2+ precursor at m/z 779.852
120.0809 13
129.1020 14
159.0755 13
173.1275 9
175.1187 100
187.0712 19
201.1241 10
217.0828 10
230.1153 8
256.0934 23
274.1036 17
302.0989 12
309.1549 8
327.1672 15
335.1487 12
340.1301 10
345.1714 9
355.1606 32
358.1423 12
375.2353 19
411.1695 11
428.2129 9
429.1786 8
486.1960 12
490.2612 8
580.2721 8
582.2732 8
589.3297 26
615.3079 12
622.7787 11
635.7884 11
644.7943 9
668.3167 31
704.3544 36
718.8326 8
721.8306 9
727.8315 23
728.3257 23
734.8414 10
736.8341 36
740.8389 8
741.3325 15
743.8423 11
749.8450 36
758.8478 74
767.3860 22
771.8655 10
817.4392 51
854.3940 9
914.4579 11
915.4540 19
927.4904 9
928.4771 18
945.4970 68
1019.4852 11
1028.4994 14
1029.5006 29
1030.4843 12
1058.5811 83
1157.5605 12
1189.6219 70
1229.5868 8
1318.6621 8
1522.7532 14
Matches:
1. DADTQNFVSFVC(+57.02)R | 0.99
PTMs: carbamidomethylation on C12
Molecular formula: C66H99N19O23S
Monoisotopic mass: 1557.6882 Da
Matched intensity: 20%
Cleavages seen: 8 of 12
Source protein: Enoyl-CoA delta isomerase 1, mitochondrial (DCI, Q2NL38)
Species: Bos taurus
Ion assignments:
| m/z | ion |
|---|---|
| 120.0809 | immonium F |
| 159.0755 | a2 |
| 175.1187 | y1 |
| 187.0712 | b2 |
| 274.1036 | a3 |
| 302.0989 | b3 |
| 335.1487 | y2 |
| 668.3167 | y5 |
| 767.3860 | y6 |
| 914.4579 | y7 |
| 1028.4994 | y8 |

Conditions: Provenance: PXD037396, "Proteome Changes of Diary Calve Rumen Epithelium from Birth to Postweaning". Material from Bos taurus was analysed. The sample: strain: Holstein; material: rumen epithelium. Peptides were generated by digestion with trypsin. The mass spectrometer used was Q Exactive HF, with HCD as the fragmentation method.